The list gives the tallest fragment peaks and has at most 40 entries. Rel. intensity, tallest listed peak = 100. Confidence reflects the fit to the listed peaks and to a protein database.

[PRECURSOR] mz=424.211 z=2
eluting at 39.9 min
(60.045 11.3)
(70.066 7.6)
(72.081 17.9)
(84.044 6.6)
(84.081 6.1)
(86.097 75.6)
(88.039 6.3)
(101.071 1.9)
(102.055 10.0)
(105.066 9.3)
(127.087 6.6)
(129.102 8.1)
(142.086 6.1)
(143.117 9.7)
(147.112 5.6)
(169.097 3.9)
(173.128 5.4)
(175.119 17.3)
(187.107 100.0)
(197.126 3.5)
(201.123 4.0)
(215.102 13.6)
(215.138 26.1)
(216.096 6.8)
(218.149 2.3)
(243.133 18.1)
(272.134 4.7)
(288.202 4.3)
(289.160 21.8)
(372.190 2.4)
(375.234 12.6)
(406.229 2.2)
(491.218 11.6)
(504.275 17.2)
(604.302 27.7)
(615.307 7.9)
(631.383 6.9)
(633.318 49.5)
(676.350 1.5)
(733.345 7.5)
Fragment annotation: immonium S at 60.045, immonium V at 72.081, immonium E-H2O at 84.044, immonium L/I at 86.097, a1+ at 88.039, immonium E at 102.055, internal SI-CO at 173.128, y1+ at 175.119, a2+ at 187.107, internal SI at 201.123, b2+ at 215.102, y2+ at 288.202, y3+ at 375.234, y4+ at 504.275, y5-H2O+ at 615.307, y5+ at 633.318
Likeliest peptide: DVEESIR, 99%
Monoisotopic mass: 846.4083 Da; Intensity explained: 63%; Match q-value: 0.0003; Residues the ladder does not order: D1-V2

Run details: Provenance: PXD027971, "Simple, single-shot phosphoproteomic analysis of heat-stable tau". The study covers Macaca mulatta and Rattus norvegicus. Recorded for this sample: material: dorsolateral prefrontal cortex; time: 19.5 years of age; age group: aged, low tau phosphorylation; extract: heat-stable fraction, total lysate (unenriched). Enzyme used for proteolysis: trypsin. Data were collected on Q Exactive.